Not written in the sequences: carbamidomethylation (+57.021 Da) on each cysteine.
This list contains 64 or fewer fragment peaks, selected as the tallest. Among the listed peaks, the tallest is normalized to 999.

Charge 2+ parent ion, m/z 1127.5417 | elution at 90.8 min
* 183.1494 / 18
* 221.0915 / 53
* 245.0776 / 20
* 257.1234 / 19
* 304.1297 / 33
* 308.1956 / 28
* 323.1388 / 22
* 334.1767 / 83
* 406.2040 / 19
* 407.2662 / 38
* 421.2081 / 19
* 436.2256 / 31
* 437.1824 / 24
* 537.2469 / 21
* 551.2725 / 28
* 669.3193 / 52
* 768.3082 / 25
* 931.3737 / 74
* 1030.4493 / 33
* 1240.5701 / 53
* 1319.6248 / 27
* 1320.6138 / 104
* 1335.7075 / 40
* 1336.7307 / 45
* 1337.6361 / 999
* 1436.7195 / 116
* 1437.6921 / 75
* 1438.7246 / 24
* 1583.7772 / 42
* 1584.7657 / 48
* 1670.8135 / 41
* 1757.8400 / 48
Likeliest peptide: YGLYSSFVPPLVYACMGSSR
Probability: 99%
Modifications: only the fixed ones
Elemental formula: C103H152N24O29S2
Calculated monoisotopic mass: 2253.0598 Da
Precursor mass error: +4.0 ppm
Bond coverage: 13 of 19
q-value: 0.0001
Ion assignments: 221.0915: b2, 308.1956: int PPL, 334.1767: b3, 406.2040: y4, 407.2662: int VPPL, 421.2081: int GLYS, 537.2469: y5, 669.3193: y12++, 768.3082: y7, 931.3737: y8, 1030.4493: y9, 1240.5701: y11, 1319.6248: y12-H2O, 1320.6138: y12-NH3, 1337.6361: y12, 1436.7195: y13, 1583.7772: y14, 1670.8135: y15, 1757.8400: y16

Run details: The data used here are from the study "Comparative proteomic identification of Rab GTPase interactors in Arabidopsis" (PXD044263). Species sampled: Arabidopsis thaliana. Recorded for this sample: strain: Col-0; material: roots; treatment: naphthyl acetic acid; dose: 5 µM; time: 3 days after treatment (17 days growth); medium: 0.3x Murashige and Skoog, 1% sucrose, liquid; extract: anti-GFP co-immunoprecipitation of crosslinked microsomes. Cleaved with trypsin. Run on Q Exactive.